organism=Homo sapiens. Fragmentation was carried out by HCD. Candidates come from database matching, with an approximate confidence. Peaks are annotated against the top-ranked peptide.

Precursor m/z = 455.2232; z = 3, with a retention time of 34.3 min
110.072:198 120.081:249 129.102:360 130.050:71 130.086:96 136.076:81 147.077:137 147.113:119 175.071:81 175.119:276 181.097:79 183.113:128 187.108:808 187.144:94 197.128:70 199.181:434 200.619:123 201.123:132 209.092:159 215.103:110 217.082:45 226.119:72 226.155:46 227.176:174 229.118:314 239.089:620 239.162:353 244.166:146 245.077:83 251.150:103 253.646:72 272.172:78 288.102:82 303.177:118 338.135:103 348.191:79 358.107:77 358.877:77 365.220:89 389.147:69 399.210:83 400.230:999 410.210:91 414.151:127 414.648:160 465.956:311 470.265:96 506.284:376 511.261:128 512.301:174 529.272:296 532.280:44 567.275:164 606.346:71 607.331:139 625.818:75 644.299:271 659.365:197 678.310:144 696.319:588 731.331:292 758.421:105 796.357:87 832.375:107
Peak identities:
- y1 +R, 175.119
- y2 +Q, 303.177
- y3 +P, 400.230
- y3++, 200.619
- y4 +E, 529.272
- y5 +D, 644.299
- y6 +S, 731.331
- y7 +T, 832.375
- b2 +LI, 227.176
- b5 +SSM, 532.280
- y4-H2O, 511.261
- a2, 199.181
Putative IDs:
* LISSMTSDEPQR (confidence 0.99)
Chemical formula: C55H94N16O22S; Organism: Homo sapiens; Observed mass: 1362.648 Da; Residues the ladder does not order: S3-M5